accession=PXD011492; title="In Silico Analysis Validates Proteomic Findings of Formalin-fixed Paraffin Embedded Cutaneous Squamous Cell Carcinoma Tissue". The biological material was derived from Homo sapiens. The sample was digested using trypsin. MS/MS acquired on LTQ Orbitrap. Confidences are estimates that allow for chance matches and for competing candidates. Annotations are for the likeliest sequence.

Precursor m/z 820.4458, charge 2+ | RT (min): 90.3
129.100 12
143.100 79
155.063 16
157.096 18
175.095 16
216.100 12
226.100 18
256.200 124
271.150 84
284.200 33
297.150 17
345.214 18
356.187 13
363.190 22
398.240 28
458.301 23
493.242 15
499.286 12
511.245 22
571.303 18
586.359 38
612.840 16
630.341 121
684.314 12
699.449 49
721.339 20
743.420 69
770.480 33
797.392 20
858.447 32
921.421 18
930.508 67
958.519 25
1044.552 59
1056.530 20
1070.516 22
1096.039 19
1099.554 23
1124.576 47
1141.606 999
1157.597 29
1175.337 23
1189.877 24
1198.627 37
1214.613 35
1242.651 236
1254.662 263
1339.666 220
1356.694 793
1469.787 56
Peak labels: 256.20 [a2]; 284.20 [b2]; 398.24 [b3]; 458.30 [y4]; 499.29 [b4]; 571.30 [y10++]; 586.36 [y5]; 612.84 [y11-H2O++]; 699.45 [y6]; 770.48 [y7]; 930.51 [y8]; 1044.55 [y9]; 1124.58 [y10-NH3]; 1141.61 [y10]; 1242.65 [y11]; 1339.67 [y12-NH3]; 1356.69 [y12]; 1469.79 [y13]
ID: (cam)-ILNTPNC(cam)ALQIVAR, probability 80%
Measured neutral mass: 1638.877 Da